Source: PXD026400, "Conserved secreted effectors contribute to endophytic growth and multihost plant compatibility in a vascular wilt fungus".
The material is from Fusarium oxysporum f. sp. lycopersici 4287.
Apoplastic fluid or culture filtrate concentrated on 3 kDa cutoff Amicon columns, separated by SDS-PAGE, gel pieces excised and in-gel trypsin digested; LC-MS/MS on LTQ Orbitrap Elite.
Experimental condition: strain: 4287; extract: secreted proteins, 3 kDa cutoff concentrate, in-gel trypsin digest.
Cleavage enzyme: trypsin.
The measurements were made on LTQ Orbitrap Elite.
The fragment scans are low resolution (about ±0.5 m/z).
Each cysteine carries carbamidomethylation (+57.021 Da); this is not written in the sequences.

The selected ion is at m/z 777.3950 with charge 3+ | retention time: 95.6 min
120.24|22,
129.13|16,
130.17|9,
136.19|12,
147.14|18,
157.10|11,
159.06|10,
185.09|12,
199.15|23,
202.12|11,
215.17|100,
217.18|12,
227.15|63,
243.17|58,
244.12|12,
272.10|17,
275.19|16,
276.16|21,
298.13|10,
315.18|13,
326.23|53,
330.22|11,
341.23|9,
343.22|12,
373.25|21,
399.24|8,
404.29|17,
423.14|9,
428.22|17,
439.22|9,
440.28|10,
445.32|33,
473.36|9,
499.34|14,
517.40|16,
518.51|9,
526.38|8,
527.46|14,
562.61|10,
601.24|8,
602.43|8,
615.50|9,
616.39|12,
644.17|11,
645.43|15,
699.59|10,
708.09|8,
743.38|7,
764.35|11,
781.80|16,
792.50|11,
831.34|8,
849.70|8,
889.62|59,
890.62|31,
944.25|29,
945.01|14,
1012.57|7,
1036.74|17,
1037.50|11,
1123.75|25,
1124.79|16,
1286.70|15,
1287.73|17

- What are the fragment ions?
  147.14 -> y1 +K; 275.19 -> y3 +GA; 404.29 -> y4 +E; 517.40 -> y5 +I; 645.43 -> y6 +K; 792.50 -> y7 +F; 889.62 -> y8 +P; 445.32 -> y8 2+; 1036.74 -> y9 +F; 1123.75 -> y10 +S; 562.61 -> y10 2+; 1286.70 -> y11 +Y; 644.17 -> y11 2+; 708.09 -> y12 2+ +Q; 781.80 -> y13 2+ +F; 831.34 -> y14 2+ +V; 944.25 -> y16 2+ +PE; 243.17 -> b2 +LE; 330.22 -> b3 +S; 129.13 -> y1-H2O; 499.34 -> y5-H2O; 215.17 -> a2; 120.24 -> imm F; 136.19 -> imm Y; 890.62 -> y8 iso1; 1124.79 -> y10 iso1

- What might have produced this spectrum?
  LESNPEVFQYSFPFKIEGAK
Confidence in the match: 99%
Other candidates: nothing close

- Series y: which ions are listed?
  y1, y3, y4, y5, y6, y7, y8, y9, y10, y11, y12, y13, y14 and y16.